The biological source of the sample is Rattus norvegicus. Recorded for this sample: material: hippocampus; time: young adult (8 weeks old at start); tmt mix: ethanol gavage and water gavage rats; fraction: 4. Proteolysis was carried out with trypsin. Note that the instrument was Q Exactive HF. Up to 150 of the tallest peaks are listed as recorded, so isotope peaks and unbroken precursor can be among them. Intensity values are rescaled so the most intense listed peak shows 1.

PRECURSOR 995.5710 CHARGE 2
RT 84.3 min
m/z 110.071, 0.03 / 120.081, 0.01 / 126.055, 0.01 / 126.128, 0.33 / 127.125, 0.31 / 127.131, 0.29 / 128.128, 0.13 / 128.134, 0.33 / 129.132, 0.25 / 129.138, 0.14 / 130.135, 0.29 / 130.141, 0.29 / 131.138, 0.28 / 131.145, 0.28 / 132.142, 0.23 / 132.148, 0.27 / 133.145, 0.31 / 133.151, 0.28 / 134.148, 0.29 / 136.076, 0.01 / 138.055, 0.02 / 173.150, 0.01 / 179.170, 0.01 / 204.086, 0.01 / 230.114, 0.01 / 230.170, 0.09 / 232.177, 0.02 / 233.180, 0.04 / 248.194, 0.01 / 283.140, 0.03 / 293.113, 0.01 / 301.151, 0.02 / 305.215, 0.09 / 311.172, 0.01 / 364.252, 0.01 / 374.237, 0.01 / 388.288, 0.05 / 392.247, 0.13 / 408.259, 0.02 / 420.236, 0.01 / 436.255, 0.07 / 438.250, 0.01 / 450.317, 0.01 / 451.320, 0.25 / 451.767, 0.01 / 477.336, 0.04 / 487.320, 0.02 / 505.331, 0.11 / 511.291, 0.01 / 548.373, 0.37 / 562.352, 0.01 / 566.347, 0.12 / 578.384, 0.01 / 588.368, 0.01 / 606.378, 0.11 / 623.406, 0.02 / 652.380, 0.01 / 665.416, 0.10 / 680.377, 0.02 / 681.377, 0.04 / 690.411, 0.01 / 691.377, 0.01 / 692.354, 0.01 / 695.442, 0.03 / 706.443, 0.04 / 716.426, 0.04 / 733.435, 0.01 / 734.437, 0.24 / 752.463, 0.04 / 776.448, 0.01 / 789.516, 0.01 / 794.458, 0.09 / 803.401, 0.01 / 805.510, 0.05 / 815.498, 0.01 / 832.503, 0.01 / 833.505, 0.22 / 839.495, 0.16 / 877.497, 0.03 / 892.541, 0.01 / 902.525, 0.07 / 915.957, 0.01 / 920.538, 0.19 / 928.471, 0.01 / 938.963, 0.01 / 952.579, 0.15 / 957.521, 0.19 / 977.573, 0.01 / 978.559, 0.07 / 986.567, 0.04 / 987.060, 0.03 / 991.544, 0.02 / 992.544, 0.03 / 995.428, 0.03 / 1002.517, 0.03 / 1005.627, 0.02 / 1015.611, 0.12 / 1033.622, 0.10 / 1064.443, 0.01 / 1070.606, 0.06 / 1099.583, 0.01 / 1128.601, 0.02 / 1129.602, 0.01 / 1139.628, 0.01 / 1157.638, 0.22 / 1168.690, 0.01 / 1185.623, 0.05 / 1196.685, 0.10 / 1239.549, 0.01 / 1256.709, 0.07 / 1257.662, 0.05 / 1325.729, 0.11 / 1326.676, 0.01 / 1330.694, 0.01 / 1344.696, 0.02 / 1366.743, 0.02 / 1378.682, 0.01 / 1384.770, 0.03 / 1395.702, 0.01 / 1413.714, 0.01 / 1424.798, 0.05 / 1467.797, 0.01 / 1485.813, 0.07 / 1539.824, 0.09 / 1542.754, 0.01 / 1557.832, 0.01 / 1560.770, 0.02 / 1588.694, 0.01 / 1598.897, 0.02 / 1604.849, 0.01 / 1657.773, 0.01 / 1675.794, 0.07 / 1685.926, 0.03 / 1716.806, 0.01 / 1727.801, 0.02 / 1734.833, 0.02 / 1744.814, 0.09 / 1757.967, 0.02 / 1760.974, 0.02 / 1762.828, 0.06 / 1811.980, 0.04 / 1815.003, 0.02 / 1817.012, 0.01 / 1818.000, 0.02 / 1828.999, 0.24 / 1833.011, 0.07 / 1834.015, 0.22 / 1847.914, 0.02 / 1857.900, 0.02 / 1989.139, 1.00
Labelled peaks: 128.13 = reporter; 126.13 = reporter; 127.13 = reporter; 133.15 = reporter; 130.14 = reporter; 127.13 = reporter; 130.14 = reporter; 134.15 = reporter; 131.14 = reporter; 131.15 = reporter; 133.15 = reporter; 132.15 = reporter; 129.13 = reporter; 451.32 = y1; 734.44 = b4; 132.14 = reporter; 833.51 = b5; 1157.64 = y7; 957.52 = y5; 920.54 = b6; 129.14 = reporter; 392.25 = b1; 128.13 = reporter; 566.35 = y2; 1015.61 = b7-H2O; 505.33 = b2; 606.38 = b3; 1325.73 = b9; 665.42 = y3; 1033.62 = b7; 1196.69 = b8; 794.46 = y4; 305.22 = intact tag; 1539.82 = b11; 1256.71 = y8; 1485.81 = y10; 902.53 = b6-H2O; 1070.61 = y6; 1424.80 = b10; 805.51 = a5; 986.57 = parent-H2O(2+); 716.43 = b4-H2O; 706.44 = a4; 477.34 = a2; 1384.77 = y9; 987.06 = parent-H2O(2+) iso1; 1598.90 = y11; 1005.63 = a7; 487.32 = b2-H2O; 1366.74 = y9-H2O; 776.45 = y4-H2O; 588.37 = b3-H2O; 364.25 = a1; 1168.69 = a8; 578.38 = a3; 1139.63 = y7-H2O; 1467.80 = y10-H2O; 815.50 = b5-H2O; 892.54 = a6; 230.11 = internal TQ; 136.08 = Imm-Y; 293.11 = internal YE
Top candidate: [TMTpro]-SITQVSIYEVDK[TMTpro]
P(correct): 0.99
Also possible: none close
Mods: a TMTpro tag on the N-terminus and a TMTpro tag on K12 | Chemical formula: C77[13C]14H150N16[15N]4O28 | Calculated monoisotopic mass: 1989.1280 Da | Share of listed intensity explained: 66% | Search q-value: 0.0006 | Source protein: Actin-related protein 2/3 complex subunit 1A (Arpc1a, Q99PD4) | Protein's organism: Rattus norvegicus | Precursor neutral mass: 1989.127 Da | Specificity: one end was not made by the enzyme | Residues whose order the peaks leave open: none